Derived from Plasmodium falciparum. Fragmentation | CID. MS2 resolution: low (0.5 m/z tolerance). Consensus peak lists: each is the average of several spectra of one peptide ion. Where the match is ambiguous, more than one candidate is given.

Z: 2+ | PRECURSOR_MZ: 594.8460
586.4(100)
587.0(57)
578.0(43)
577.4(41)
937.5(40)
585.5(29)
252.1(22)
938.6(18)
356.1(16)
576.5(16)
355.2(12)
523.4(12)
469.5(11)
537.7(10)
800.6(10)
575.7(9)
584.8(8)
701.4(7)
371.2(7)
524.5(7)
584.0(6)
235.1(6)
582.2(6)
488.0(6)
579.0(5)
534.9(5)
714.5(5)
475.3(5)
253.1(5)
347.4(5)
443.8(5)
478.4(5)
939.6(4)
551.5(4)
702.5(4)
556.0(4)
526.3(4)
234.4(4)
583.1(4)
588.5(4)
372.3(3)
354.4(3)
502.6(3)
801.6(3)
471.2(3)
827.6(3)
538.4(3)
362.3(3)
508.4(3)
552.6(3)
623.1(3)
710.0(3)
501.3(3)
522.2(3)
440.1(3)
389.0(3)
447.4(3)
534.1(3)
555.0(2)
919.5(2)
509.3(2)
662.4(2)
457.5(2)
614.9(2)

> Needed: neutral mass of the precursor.
Result 1187.677 Da; calc: (m/z − 1.00728) × 2.

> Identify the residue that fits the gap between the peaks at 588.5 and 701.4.
The two peaks differ by 112.9; this matches leucine or isoleucine (L/I), residue mass 113.1.

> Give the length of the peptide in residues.
A total of 10 residues.

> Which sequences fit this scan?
{"NHHVILLTNK": "high, 99%"}

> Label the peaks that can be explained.
235.1 → b2-NH3
252.1 → b2
362.3 → y3
389.0 → b3
469.5 → y8 2+
471.2 → b4-NH3
475.3 → y4
537.7 → y9 2+
585.5 → prec-H2O 2+
588.5 → y5
701.4 → y6
702.5 → y6 isotope
714.5 → b6
800.6 → y7
801.6 → y7 isotope
827.6 → b7
919.5 → y8-H2O
937.5 → y8
938.6 → y8 isotope

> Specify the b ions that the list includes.
b2, b3, b6 and b7.